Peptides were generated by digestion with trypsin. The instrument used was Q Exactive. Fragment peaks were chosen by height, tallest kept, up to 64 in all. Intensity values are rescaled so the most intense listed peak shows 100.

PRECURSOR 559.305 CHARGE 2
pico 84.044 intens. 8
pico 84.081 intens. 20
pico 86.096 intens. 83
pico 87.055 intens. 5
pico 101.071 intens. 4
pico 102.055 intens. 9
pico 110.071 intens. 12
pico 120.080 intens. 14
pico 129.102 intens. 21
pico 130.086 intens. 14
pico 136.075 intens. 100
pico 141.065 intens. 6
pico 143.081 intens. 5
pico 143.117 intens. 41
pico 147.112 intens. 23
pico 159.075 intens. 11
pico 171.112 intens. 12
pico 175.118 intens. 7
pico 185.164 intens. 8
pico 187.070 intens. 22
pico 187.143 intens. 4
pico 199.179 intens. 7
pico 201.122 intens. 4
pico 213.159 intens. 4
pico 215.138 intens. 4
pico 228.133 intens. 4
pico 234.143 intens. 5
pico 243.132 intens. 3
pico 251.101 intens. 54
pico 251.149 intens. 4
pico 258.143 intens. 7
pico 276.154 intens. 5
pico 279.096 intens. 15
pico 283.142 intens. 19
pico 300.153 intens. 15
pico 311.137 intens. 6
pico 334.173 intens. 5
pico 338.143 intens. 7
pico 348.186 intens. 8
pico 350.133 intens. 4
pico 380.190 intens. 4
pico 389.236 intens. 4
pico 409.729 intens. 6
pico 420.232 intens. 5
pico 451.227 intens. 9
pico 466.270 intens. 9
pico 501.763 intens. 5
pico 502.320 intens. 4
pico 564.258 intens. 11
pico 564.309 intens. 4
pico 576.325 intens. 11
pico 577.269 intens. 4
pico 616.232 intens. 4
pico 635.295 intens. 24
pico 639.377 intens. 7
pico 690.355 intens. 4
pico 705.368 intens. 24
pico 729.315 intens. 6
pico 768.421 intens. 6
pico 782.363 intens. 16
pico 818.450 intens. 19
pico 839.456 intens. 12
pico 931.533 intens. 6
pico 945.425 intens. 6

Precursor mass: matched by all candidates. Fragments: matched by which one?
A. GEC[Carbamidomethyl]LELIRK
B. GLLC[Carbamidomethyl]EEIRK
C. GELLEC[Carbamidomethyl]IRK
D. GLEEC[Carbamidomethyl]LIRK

GELLEC[Carbamidomethyl]IRK, option C. Number of matched b and y ions: 4 for A, 2 for B, 9 for C and 5 for D.

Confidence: confident, 99%
Fragment matches: 84.044 = imm. E-H2O; 84.081 = imm. K-NH3; 86.096 = imm. L/I; 102.055 = imm. E; 129.102 = y1-H2O; 130.086 = y1-NH3; 147.112 = y1; 159.075 = a2; 187.070 = b2; 300.153 = b3; 409.729 = y6 2+; 466.270 = y7 2+; 576.325 = y4; 705.368 = y5; 818.450 = y6; 931.533 = y7